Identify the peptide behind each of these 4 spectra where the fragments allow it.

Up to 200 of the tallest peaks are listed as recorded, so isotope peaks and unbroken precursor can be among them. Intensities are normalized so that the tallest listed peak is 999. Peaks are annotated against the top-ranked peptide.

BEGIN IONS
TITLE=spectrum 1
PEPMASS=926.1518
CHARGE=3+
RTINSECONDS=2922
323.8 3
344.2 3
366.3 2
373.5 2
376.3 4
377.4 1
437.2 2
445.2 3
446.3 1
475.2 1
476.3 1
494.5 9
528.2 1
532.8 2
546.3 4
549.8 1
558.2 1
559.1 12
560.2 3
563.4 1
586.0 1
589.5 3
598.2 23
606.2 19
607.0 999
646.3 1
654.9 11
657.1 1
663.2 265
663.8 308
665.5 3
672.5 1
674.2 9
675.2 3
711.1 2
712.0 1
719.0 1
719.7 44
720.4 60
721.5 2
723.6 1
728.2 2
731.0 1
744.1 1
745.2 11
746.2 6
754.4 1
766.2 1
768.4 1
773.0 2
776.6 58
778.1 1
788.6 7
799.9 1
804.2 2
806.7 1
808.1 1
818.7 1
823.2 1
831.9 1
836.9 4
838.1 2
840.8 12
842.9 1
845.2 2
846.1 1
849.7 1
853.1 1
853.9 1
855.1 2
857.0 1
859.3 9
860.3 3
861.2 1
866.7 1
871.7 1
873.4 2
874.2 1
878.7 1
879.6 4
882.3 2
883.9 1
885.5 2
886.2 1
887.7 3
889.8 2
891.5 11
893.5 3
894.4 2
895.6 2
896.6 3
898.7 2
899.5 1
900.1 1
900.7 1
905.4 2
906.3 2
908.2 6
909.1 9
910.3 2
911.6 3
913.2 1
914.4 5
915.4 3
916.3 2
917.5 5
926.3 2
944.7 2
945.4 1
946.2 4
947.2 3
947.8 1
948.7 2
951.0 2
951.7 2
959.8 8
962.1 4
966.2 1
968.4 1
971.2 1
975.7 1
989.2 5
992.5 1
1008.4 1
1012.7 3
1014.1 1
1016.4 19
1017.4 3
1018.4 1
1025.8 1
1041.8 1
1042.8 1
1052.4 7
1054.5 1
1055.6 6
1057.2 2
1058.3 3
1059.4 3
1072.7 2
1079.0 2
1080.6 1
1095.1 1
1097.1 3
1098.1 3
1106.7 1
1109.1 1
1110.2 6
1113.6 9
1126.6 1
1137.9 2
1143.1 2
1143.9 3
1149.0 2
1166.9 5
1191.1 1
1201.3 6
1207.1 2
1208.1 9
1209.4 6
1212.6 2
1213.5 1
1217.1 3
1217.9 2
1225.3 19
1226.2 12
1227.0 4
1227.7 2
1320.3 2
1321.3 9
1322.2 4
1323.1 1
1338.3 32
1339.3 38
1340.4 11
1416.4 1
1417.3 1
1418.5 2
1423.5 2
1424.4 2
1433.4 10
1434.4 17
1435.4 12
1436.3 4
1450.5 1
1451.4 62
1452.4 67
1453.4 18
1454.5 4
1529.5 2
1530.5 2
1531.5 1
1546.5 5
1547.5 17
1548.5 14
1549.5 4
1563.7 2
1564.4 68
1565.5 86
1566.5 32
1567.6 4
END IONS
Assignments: y8 2+ = 607.0, y9 2+ +I = 663.8, y10 2+ +I = 720.4, y11 2+ +I = 776.6, b10 = 1338.3, b11 +I = 1451.4, b12 +I = 1564.4, b11 13C = 1452.4
Possible sequences:
1. [TMT6plex]-NTNDANSC[Trioxidation]QIIIPQNQVNRK[TMT6plex] | 35%
2. something else | 65%

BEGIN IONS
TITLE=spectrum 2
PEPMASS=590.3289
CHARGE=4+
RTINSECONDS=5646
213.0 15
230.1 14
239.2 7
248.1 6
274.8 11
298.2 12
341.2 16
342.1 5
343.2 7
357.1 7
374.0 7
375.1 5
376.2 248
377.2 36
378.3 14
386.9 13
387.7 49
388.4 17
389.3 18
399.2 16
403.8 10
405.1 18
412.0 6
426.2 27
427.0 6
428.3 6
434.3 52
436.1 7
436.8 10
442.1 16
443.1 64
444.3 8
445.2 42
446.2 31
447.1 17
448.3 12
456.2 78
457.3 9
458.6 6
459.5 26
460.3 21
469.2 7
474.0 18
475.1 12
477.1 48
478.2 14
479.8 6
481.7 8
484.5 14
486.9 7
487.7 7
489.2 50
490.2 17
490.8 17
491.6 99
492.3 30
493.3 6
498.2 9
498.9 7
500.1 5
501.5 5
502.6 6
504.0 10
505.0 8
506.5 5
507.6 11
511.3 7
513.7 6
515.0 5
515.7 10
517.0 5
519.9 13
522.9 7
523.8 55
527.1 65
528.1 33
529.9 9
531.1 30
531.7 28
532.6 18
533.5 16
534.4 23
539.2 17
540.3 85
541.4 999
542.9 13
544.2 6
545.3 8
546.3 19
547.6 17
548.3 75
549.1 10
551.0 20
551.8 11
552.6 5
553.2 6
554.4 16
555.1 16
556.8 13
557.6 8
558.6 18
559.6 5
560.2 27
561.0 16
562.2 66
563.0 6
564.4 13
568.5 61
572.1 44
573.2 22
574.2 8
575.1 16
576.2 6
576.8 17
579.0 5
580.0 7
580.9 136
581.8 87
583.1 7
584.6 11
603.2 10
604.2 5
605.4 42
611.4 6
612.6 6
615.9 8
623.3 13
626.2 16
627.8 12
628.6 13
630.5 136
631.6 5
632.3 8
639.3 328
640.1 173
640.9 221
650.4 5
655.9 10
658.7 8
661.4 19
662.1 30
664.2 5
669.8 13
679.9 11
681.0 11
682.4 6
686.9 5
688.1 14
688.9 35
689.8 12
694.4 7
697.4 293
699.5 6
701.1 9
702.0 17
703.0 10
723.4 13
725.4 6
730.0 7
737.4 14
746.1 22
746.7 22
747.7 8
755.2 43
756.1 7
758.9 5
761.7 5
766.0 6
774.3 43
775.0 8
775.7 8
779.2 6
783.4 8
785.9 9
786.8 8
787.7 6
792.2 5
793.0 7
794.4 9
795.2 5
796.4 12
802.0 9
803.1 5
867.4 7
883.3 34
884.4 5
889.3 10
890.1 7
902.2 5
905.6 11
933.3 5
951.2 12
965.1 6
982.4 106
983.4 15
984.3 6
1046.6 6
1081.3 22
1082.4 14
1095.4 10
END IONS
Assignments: y1 +K[TMT6plex] = 376.2, y2 +T = 477.1, y3 +A = 548.3, y5 +PE = 774.3, y5 2+ = 387.7, y6 2+ +D = 445.2, y7 2+ +W[Trp->Kynurenin] = 540.3, y9 2+ +VV = 639.3, y10 2+ +V = 688.9, b2 +[TMT6plex]-II = 456.2, b8 = 982.4, b8 2+ = 491.6, b9 2+ +V = 541.4, y8-H2O 2+ = 580.9, y9-H2O 2+ = 630.5, y1 13C = 377.2, b2 13C = 457.3, y2 13C = 478.2, y3 13C = 549.1, b8 13C = 983.4
Possible sequences:
1. [TMT6plex]-IIPGADADVVVW[Trp->Kynurenin]DPEATK[TMT6plex] | 90%
Share of listed intensity explained: 45%; Source protein: Dihydropyrimidinase-related protein 5 (Dpysl5, Q9EQF6)

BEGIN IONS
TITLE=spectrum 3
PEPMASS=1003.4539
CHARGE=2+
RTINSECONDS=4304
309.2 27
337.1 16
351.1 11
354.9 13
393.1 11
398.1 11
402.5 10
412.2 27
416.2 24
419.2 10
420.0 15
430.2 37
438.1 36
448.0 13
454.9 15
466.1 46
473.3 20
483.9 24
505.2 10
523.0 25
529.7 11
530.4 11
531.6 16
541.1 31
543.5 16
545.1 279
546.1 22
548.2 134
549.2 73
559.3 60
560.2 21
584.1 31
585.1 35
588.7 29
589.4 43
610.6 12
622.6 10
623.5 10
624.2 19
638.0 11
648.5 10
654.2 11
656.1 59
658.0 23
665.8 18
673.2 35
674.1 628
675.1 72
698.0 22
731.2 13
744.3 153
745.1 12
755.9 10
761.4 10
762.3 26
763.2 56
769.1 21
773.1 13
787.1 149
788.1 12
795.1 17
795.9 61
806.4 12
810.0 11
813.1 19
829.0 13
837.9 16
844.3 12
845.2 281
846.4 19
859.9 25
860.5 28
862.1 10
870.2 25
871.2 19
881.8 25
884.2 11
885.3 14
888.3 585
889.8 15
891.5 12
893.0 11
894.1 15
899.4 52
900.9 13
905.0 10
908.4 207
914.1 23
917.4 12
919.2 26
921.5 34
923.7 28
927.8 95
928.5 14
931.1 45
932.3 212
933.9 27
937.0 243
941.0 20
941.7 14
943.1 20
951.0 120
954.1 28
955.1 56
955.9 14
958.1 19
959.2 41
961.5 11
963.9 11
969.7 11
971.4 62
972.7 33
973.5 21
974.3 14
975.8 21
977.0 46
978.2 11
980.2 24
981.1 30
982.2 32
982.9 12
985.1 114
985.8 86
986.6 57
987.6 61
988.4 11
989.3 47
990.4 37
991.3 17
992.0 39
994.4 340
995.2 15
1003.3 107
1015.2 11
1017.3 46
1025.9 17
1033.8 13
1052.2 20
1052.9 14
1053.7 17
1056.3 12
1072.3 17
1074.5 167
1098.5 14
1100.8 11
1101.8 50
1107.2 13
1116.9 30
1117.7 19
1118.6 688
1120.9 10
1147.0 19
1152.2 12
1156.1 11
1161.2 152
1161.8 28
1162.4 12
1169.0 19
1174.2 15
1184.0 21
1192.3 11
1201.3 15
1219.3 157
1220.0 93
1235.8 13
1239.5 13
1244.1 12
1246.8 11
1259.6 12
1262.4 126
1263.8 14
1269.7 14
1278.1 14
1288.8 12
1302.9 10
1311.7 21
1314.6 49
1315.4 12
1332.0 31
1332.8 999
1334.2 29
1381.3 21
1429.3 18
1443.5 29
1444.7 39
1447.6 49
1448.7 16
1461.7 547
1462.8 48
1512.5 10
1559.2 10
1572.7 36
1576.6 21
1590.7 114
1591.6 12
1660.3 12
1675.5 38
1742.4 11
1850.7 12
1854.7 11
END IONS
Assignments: y5 = 416.2, y6 +E = 545.1, y7 +E = 674.1, y8 +L = 787.1, y9 +T = 888.3, y10 +E = 1017.3, y11 +G = 1074.5, y12 +S = 1161.2, y13 +T = 1262.4, y15 +NA = 1447.6, y16 +E = 1576.6, y17 +V = 1675.5, b2 +[TMT6plex]-TV = 430.2, b3 +E = 559.3, b4 +N = 673.2, b5 +A = 744.3, b6 +T = 845.2, b7 +S = 932.3, b8 +G = 989.3, b9 +E = 1118.6, b10 +T = 1219.3, b11 +L = 1332.8, b12 +E = 1461.7, b13 +E = 1590.7, y8-H2O = 769.1, y9-H2O = 870.2, b2-H2O = 412.2, b3-H2O = 541.1, b8-H2O = 971.4, b11-H2O = 1314.6, b12-H2O = 1443.5, b12-NH3 = 1444.7, b13-H2O = 1572.7, precursor-H2O 2+ = 994.4, y6 13C = 546.1, b3 13C = 560.2, y7 13C = 675.1, b5 13C = 745.1, y8 13C = 788.1, b6 13C = 846.4, b8 13C = 990.4, y15 13C = 1448.7, b12 13C = 1462.8, b13 13C = 1591.6
Possible sequences:
1. [TMT6plex]-TVENATSGETLEEN[Ammonia-loss]GAGD | 70%
2. something else | 30%

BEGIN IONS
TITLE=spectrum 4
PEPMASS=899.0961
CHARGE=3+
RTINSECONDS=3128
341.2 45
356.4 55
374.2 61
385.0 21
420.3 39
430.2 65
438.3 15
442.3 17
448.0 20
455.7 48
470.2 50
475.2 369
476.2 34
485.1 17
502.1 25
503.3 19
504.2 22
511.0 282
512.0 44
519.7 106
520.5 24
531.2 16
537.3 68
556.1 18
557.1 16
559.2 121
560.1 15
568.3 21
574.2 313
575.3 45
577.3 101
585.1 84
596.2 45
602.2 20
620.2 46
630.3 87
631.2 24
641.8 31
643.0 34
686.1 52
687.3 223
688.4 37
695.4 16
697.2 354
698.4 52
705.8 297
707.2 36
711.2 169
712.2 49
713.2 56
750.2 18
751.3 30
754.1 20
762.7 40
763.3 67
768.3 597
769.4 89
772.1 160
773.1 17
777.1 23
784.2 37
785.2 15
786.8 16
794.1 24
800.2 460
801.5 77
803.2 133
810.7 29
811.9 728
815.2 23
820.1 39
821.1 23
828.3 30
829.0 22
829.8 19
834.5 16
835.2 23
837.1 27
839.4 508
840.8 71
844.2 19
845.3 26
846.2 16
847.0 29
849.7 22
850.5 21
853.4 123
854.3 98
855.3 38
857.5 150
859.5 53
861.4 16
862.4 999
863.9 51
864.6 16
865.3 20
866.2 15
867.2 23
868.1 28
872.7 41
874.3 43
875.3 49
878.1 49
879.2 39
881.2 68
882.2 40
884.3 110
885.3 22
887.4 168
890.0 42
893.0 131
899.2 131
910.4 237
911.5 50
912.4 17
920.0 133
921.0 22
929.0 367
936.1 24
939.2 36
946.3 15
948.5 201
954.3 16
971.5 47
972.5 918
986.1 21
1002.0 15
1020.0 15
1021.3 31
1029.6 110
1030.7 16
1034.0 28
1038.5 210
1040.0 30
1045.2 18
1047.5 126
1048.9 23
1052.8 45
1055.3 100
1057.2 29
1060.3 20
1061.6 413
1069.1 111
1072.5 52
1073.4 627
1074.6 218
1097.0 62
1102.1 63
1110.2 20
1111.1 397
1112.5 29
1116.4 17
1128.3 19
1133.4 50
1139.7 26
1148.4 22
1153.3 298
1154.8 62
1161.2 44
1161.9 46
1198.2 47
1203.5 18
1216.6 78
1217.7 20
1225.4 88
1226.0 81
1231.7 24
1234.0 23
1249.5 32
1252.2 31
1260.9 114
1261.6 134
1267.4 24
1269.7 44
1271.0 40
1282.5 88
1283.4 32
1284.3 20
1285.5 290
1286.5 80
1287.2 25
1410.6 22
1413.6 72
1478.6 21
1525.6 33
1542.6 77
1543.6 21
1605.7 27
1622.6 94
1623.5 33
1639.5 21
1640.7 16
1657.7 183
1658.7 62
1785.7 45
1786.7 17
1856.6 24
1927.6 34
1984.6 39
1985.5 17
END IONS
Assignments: y3 +QAR = 374.2, y4 +T = 475.2, y5 +V = 574.2, y6 +H = 711.2, y7 +G = 768.3, y8 +A = 839.4, y9 +A = 910.4, y10 +Q = 1038.5, y10 2+ = 519.7, y11 2+ +D = 577.3, y12 +E = 1282.5, y12 2+ = 641.8, y13 +Q = 1410.6, y13 2+ = 705.8, y14 +N[Deamidated] = 1525.6, y15 +P = 1622.6, y15 2+ = 811.9, y16 2+ +T = 862.4, y18 2+ +GD = 948.5, y21 2+ +AGI = 1069.1, b2 +[TMT6plex]-AE = 430.2, b3 +E = 559.2, b4 +A = 630.3, b5 +G = 687.3, b6 +I = 800.2, b7 +G = 857.5, b8 +D = 972.5, b9 +T = 1073.4, b11 +PN[Deamidated] = 1285.5, b12 +Q = 1413.6, b13 +E = 1542.6, b13 2+ = 772.1, b14 +D = 1657.7, b15 +Q = 1785.7, b16 2+ +A = 929.0, b19 2+ +AGH = 1061.6, b20 2+ +V = 1111.1, b22 2+ +TQ = 1225.4, b23 2+ +A = 1260.9, y7-NH3 = 751.3, y16-H2O 2+ = 853.4, b15-H2O 2+ = 884.3, y17 2+ or b16-H2O 2+ = 920.0, precursor-H2O 3+ = 893.0, y4 13C = 476.2, b3 13C = 560.1, y5 13C = 575.3, b4 13C = 631.2, b5 13C = 688.4, y6 13C = 712.2, y7 13C = 769.4, y9 13C = 911.5, b9 13C = 1074.6, y12 13C = 1283.4, b11 13C = 1286.5, b13 13C = 1543.6, y15 13C = 1623.5, b14 13C = 1658.7, b15 13C = 1786.7
Possible sequences:
1. [TMT6plex]-AEEAGIGDTPN[Deamidated]QEDQAAGHVTQAR | 98%
Share of listed intensity explained: 65%

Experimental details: Taxonomy: Mus musculus. The proteins underwent trypsin digestion. Fragmentation | CID. Low-resolution MS/MS; allow 0.5 m/z on fragment masses.